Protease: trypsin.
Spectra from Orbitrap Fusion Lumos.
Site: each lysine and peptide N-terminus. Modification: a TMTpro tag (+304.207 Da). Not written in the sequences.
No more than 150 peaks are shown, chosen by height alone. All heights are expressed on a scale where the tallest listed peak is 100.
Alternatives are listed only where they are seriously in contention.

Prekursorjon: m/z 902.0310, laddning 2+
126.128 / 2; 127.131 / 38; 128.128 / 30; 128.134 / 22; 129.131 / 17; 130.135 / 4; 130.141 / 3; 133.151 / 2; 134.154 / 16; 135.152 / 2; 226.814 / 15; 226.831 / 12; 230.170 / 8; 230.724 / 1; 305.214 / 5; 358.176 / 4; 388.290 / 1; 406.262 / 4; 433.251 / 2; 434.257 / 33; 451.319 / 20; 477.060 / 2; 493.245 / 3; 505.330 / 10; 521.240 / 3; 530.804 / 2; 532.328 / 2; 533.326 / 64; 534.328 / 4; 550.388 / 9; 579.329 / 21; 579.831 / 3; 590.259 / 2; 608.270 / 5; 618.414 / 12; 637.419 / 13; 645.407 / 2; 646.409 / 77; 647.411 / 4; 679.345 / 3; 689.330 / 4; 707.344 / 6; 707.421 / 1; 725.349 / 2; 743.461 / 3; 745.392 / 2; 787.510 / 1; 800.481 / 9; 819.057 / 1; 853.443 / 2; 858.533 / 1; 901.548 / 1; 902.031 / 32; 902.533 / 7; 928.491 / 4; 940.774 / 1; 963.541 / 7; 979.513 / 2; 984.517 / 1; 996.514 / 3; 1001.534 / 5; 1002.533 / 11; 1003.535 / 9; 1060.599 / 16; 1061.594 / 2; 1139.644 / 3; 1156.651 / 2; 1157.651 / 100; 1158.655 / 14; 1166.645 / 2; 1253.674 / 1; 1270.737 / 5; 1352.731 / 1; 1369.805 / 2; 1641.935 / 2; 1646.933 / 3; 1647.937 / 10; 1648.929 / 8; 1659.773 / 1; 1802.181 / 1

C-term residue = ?
K (lysine).

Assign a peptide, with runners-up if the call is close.
* EVIPPYYSVK (confident, 99%)

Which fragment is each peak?
mz,ion
126.13,tag reporter
127.13,tag reporter
128.13,tag reporter
128.13,tag reporter
129.13,tag reporter
130.14,tag reporter
130.14,tag reporter
133.15,tag reporter
134.15,tag reporter
135.15,tag reporter
305.21,whole tag
358.18,int(PPY)
406.26,a1
434.26,b1
451.32,y1
505.33,a2
521.24,int(PPYY)
530.80,y6++
533.33,b2
534.33,b2 M+1
550.39,y2
579.33,y7++
579.83,y7++ M+1
608.27,int(PPYYS)
618.41,a3
637.42,y3
646.41,b3
647.41,b3 M+1
707.34,int(PPYYSV)
743.46,b4
800.48,y4
902.03,p++
902.53,p++ M+1
963.54,y5
1060.60,y6
1061.59,y6 M+1
1139.64,y7-H2O
1157.65,y7
1158.66,y7 M+1
1166.65,b7
1253.67,b8
1270.74,y8
1352.73,b9
1369.81,y9

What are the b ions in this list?
b1, b2, b3, b4, b7, b8 and b9.

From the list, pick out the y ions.
y1, y2, y3, y4, y5, y6, y7, y8 and y9.

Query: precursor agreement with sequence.
Since the calculated m/z is 902.0310, the error works out to 0.0 ppm.